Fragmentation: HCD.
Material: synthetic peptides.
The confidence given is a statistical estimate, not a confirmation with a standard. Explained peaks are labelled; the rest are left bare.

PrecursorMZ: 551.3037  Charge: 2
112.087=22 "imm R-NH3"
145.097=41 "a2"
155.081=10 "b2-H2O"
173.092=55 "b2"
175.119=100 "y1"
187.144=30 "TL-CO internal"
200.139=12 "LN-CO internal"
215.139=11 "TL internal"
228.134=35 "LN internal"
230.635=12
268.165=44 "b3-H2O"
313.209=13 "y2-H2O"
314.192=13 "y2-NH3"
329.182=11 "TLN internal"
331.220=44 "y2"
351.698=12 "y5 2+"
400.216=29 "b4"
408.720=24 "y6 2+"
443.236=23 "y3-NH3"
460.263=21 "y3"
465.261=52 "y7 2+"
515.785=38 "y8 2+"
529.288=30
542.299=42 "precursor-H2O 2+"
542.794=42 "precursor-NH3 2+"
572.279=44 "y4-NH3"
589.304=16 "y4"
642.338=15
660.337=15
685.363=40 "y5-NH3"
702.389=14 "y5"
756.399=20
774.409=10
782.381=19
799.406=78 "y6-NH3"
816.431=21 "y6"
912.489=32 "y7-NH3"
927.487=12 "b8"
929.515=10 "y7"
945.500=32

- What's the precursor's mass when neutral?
  1100.593 Da = 2 × (m/z − 1.00728).

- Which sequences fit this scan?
  ATLNLEERR [0.99]